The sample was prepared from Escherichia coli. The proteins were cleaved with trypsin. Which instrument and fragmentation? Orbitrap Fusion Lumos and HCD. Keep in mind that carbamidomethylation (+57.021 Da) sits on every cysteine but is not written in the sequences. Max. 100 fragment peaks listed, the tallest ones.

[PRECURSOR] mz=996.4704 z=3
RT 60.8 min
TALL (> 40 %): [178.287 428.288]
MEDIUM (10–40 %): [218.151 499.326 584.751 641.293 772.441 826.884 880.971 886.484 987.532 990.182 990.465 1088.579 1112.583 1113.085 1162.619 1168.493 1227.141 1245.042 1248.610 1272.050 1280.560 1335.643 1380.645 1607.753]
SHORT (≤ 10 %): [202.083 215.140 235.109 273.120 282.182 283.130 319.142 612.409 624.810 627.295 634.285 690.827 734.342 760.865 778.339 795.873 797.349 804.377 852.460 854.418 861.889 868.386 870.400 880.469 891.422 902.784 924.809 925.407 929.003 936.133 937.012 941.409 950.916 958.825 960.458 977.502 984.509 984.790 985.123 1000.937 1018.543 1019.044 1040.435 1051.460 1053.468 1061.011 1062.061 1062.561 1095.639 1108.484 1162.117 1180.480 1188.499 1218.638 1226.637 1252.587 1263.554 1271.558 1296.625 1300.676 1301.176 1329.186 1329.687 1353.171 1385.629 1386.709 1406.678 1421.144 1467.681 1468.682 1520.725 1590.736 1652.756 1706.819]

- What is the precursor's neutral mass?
  2986.389 Da, the result of (m/z minus 1.00728) times 3.

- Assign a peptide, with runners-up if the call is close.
  GAN(+0.98)FDKYAGQDIVSNASCTTNCLAPLAK
ID confidence: fairly high, 95%
Not ruled out: -

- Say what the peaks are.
  218.151 = y2+ | 428.288 = y4+ | 499.326 = y5+ | 612.409 = y6+ | 772.441 = y7+ | 886.484 = y8+ | 987.532 = y9+ | 1088.579 = y10+ | 1248.610 = y11+ | 624.810 = y11++ | 1335.643 = y12+ | 1406.678 = y13+ | 1520.725 = y14+ | 760.865 = y14++ | 1607.753 = y15+ | 804.377 = y15++ | 1706.819 = y16+ | 634.285 = b6+ | 797.349 = b7+ | 868.386 = b8+ | 925.407 = b9+ | 1053.468 = b10+ | 1168.493 = b11+ | 584.751 = b11++ | 641.293 = b12++ | 1380.645 = b13+ | 690.827 = b13++ | 1467.681 = b14+ | 734.342 = b14++ | 1652.756 = b16+ | 826.884 = b16++ | 870.400 = b17++ | 1000.937 = b19++ | 1051.460 = b20++ | 1108.484 = b21++ | 1188.499 = b22++ | 1245.042 = b23++ | 1280.560 = b24++ | 1385.629 = b26++ | 1421.144 = b27++ | 1590.736 = y15-NH3+ | 795.873 = y15-NH3++ | 861.889 = b17-NH3++ | 941.409 = b18-H2O++ | 1271.558 = b24-H2O++ | 1272.050 = b24-NH3++ | 990.465 = p-H2O+++ | 202.083 = internal-SN | 235.109 = internal-YA | 273.120 = internal-SNA | 282.182 = internal-LAP | 1468.682 = b14+ 13C

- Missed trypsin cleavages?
  Uncut after K6; total 1.